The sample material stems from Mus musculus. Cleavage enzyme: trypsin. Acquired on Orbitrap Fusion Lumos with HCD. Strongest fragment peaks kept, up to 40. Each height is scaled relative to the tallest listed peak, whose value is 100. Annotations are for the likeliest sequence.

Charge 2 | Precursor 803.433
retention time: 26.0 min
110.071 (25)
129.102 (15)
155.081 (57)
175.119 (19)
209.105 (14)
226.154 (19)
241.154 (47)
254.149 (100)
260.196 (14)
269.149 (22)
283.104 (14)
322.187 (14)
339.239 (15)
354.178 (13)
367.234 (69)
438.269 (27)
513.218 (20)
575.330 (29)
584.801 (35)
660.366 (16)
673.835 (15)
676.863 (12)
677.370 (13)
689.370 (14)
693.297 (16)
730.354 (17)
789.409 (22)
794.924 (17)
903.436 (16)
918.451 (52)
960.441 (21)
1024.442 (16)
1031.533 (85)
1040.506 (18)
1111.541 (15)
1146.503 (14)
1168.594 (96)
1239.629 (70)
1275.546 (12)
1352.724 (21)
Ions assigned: 260.196 (y2 +LK); 660.366 (y5 +ERD); 789.409 (y6 +E); 918.451 (y7 +E); 1031.533 (y8 +L); 1168.594 (y9 +H); 584.801 (y9++); 1239.629 (y10 +A); 1352.724 (y11 +L); 676.863 (y11++); 155.081 (b2 +[+26.0157]-AG); 254.149 (b3 +V); 367.234 (b4 +L); 438.269 (b5 +A); 575.330 (b6 +H); 673.835 (b12++); 129.102 (y1-H2O); 226.154 (a3); 339.239 (a4); 794.924 (precursor-NH3++); 209.105 (internal AH); 322.187 (internal LAH); 110.071 (imm H); 677.370 (y11++ 13C)
Peptide matches: {"[+26.0157]-AGVLAHLEEERDLK": 0.90}
Mods: an acetaldehyde adduct on the N-terminus | Bond coverage: 9 of 13 | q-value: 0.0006 | Order not fixed by the main ion series: A1-G2, E10-D12, L13-K14